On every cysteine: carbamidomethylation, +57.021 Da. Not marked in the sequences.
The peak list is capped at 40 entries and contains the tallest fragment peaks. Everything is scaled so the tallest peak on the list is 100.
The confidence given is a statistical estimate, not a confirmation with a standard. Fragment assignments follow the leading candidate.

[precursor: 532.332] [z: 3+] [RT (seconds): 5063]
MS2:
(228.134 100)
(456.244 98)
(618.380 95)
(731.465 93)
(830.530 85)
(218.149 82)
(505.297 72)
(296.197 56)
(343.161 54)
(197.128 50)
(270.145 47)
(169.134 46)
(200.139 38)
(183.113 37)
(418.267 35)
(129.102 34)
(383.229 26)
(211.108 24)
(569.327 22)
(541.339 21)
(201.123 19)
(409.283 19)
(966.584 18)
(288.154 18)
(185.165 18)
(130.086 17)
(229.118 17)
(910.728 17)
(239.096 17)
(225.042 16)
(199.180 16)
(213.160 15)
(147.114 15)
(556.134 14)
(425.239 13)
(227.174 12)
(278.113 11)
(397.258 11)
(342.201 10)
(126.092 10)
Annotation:
mz,ion
147.114,y1 +K
218.149,y2 +A
418.267,y4 +SI
505.297,y5 +S
618.380,y6 +L
731.465,y7 +I
830.530,y8 +V
228.134,b2 +LN
456.244,b4 +ID
569.327,b5 +I
129.102,y1-H2O
130.086,y1-NH3
201.123,y2-NH3
211.108,b2-NH3
200.139,a2
169.134,internal PV-CO
185.165,internal VI-CO
197.128,internal PV
199.180,internal IL-CO
213.160,internal VI
227.174,internal IL
229.118,internal ID
270.145,internal LSS-H2O
288.154,internal LSS
296.197,internal PVV
342.201,internal IDI
343.161,internal NID
409.283,internal IPVV
425.239,internal DIPV
Proposed peptides:
* LNIDIPVVILSSIAK (very strong, 99%)
PTMs: none | Chemical formula: C74H131N17O21 | Theoretical neutral mass: 1593.9705 Da | Intensity explained: 86% | Cleavages seen: 10 of 14 | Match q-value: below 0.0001 | Source protein: Protein-glutamate methylesterase/protein-glutamine glutaminase (cheB, A0A0B7GRT4) | Stretches of unproven order: L1-N2, I3-D4, P6-V7, S12-I13

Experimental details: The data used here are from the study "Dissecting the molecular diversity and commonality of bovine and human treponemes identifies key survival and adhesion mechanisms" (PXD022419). Sample conditions: material: cell pellet. The peptides result from digestion with trypsin. MS used: Q Exactive.